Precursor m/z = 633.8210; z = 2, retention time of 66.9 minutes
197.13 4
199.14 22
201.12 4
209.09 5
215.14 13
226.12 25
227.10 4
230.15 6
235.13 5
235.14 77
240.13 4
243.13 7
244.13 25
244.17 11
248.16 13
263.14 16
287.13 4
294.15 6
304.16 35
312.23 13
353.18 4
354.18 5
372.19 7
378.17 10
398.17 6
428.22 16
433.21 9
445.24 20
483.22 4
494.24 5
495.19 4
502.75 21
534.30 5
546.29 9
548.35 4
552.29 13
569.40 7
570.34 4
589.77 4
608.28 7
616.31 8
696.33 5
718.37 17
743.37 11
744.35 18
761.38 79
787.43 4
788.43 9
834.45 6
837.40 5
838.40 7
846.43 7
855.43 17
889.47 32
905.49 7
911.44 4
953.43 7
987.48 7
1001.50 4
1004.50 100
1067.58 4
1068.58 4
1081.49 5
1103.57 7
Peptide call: YVDKQSLEER (prob. 0.99)
PTMs: none
Formula: C54H87N15O20
Precursor mass error: +1.8 ppm
Order not shown by the fragments: Q5-S6, E9-R10
Fragment ions: 201.12: int SL; 215.14: int LE-CO; 235.14: a2; 243.13: int LE; 244.13: int DK; 263.14: b2; 287.13: y2-NH3; 304.16: y2; 372.19: y6-H2O^2; 378.17: b3; 433.21: y3; 445.24: y7^2; 494.24: y8-NH3^2; 502.75: y8^2; 546.29: y4; 552.29: y9^2; 616.31: b5-H2O; 743.37: y6-H2O; 744.35: y6-NH3; 761.38: y6; 889.47: y7; 987.48: y8-NH3; 1004.50: y8; 1103.57: y9

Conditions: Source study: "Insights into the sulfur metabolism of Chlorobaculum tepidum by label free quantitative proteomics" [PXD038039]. Material from Chlorobaculum tepidum TLS was analysed. Recorded for this sample: material: whole cell lysate; time: 40 hours post incubation. Peptides were generated by digestion with trypsin. How were the ions fragmented? By HCD.